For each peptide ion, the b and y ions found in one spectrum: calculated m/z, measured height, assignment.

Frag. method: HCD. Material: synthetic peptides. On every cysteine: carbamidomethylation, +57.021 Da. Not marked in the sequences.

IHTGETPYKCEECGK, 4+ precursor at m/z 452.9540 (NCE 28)
147.113 7 y1
204.134 4 y2
251.150 18 b2
269.635 2 b5^2+
320.158 4 b6^2+
352.198 4 b3
364.165 10 y3
390.835 35 y9^3+
391.644 1 y6^2+
409.219 4 b4
424.518 3 y10^3+
455.691 8 y7^2+
493.208 4 y4
535.894 2 b13^3+
537.223 23 y8^2+
538.262 32 b5
585.750 100 y9^2+
622.250 8 y5
636.273 3 y10^2+
639.310 5 b6
782.281 11 y6
910.376 8 y7
1073.439 4 y8

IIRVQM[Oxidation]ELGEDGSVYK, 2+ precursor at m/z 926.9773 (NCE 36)
147.113 53 y1
310.176 100 y2
553.298 28 y5
610.404 12 b5
668.325 6 y6
757.439 8 b6
854.389 10 y8
886.482 32 b7
999.566 22 b8
1300.657 11 b11

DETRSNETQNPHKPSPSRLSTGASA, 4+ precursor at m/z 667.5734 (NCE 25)
177.087 33 y2
245.077 2 b2
248.124 2 y3
612.650 2 y18^3+
746.897 6 y15^2+
769.353 10 b13^2+
788.383 3 b21^3+
803.918 4 y16^2+
807.390 13 b22^3+
808.406 3 y23^3+
831.069 100 b23^3+
832.343 3 b7
860.080 61 b24^3+
867.948 2 y17^2+

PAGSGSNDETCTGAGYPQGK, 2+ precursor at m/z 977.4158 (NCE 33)
147.113 2 y1
169.097 9 b2
204.134 17 y2
226.119 29 b3
313.151 6 b4
332.193 8 y3
370.172 3 b5
429.246 100 y4
457.204 3 b6
571.247 3 b7
592.309 8 y5
649.330 12 y6
686.274 9 b8
720.367 3 y7
777.389 10 y8
815.317 2 b9
878.437 7 y9
916.364 4 b10
1038.467 7 y10
1076.395 2 b11
1139.515 7 y11
1268.558 4 y12
1362.523 2 b15
1383.584 3 y13
1497.627 6 y14

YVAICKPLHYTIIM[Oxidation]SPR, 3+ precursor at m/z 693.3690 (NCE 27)
175.119 2 y1
263.139 32 b2
272.172 1 y2
334.176 23 b3
359.204 2 y3
447.260 2 b4
498.763 1 y8^2+
506.239 4 y4
541.794 7 b9^2+
567.292 5 y9^2+
607.291 1 b5
619.323 10 y5
623.326 5 b10^2+
623.834 1 y10^2+
672.361 17 y11^2+
673.850 4 b11^2+
730.392 3 b12^2+
732.407 6 y6
736.408 11 y12^2+
786.934 2 b13^2+
816.423 36 y13^2+
833.455 14 y7
872.966 23 y14^2+
908.484 100 y15^2+
945.523 3 b8
958.018 8 y16^2+
996.518 13 y8
1082.582 2 b9
1133.577 3 y9
1343.714 7 y11